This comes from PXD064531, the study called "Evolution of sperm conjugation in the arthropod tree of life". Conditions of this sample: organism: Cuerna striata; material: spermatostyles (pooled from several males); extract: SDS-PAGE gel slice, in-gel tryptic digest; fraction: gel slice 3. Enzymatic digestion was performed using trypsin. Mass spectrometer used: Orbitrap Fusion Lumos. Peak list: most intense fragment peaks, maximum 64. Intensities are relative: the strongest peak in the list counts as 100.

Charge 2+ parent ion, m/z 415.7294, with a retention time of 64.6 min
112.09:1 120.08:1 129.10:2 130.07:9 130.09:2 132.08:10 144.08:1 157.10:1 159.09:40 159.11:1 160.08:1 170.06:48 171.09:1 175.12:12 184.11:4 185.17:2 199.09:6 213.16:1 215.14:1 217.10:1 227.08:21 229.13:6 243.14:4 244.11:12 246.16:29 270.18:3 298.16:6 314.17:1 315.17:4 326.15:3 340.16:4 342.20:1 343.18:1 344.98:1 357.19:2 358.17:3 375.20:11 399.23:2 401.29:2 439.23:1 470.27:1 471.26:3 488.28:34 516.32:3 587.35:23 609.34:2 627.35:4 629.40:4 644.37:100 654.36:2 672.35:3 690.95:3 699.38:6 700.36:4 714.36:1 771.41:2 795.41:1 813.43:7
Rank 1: WGVEAIR, likely
Explained peaks: 112.09 (imm. R-17); 129.10 (internal-GV-28); 157.10 (internal-GV); 159.09 (imm. W); 175.12 (y1); 244.11 (b2); 314.17 (internal-EAI); 343.18 (b3); 470.27 (y4-18); 471.26 (y4-17); 488.28 (y4); 587.35 (y5); 627.35 (y6-17); 644.37 (y6)